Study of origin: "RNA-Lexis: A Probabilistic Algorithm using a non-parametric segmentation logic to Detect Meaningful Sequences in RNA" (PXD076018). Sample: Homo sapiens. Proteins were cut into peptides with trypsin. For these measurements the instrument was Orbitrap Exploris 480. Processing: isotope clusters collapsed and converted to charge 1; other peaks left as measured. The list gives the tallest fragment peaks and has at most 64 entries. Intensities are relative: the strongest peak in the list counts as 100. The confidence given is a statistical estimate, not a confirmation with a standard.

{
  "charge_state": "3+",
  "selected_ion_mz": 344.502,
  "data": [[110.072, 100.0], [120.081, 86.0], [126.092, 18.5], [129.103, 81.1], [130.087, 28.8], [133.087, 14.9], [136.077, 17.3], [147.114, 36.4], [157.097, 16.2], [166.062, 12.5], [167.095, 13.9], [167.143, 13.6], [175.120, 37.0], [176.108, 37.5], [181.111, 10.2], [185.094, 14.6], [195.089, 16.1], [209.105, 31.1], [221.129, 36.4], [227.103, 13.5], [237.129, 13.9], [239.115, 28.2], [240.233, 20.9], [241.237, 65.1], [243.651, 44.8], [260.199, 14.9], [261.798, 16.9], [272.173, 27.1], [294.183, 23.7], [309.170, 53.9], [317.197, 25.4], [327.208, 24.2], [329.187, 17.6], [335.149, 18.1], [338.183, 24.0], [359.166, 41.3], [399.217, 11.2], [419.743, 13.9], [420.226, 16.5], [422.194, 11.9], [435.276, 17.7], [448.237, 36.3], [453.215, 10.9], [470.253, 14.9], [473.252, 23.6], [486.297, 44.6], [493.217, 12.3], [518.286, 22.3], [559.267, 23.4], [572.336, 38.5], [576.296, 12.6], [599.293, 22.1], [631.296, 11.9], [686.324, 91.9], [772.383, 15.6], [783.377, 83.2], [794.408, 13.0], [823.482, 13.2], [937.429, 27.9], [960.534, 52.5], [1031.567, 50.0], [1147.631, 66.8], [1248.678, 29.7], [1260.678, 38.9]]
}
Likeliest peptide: FTPSEAHSR
Reliability: 0.99
Modified residues: none; Formula: C44H66N14O15; Calculated mass: 1030.4832 Da; Share of listed intensity explained: 26%; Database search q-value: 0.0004; From protein: Histone-lysine N-methyltransferase 2A (KMT2A, Q03164); Location: 702-710; Protein's organism: Homo sapiens; Precursor neutral mass: 1030.484 Da
Peak assignments:
175.120 → y1
470.253 → y4
599.293 → y5
686.324 → y6
783.377 → y7
261.798 → y7^3
335.149 → y6-NH3^2
221.129 → a2
110.072 → Imm-H
120.081 → Imm-F